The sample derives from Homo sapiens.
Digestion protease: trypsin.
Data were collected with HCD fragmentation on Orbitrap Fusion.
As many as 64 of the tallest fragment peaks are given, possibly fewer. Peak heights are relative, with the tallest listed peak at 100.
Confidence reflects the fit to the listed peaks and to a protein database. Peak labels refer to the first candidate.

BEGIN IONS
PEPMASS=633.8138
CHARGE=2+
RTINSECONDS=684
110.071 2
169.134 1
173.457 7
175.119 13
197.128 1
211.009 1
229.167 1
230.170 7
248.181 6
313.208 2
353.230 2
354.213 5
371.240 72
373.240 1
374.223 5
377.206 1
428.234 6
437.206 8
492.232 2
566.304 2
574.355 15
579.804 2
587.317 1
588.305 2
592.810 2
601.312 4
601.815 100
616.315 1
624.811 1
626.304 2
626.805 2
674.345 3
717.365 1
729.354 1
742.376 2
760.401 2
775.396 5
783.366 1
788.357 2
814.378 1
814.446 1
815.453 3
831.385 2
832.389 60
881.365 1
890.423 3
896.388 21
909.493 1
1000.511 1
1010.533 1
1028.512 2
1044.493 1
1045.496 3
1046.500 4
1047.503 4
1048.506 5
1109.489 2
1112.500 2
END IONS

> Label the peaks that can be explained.
175.119  y1
371.240  y3
587.317  y5
674.345  y6
775.396  y7
890.423  y8
377.206  b1
492.232  b2
896.388  b6
353.230  y3-18
354.213  y3-17
437.206  y8-17(2+)
428.234  b2-64
616.315  b4-64
717.365  b5-64
832.389  b6-64
1028.512  b8-64
601.815  precursor-64(2+)
624.811  precursor-18(2+)
230.170  whole tag

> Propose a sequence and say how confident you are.
[+229.1629]-M[+15.9949]DTSTDPVR
Chance of being right: 99%
Alternatives: none

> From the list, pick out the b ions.
b1, b2 and b6.

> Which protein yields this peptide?
A-kinase anchor protein 3 (AKAP3, O75969), residues 32 to 40.

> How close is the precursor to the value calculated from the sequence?
The m/z calculates to 633.8135, so the error is +0.5 ppm.

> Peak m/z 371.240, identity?
Ion y3 is the peak at m/z 371.240: the last 3 residues (PVR), charge 1+.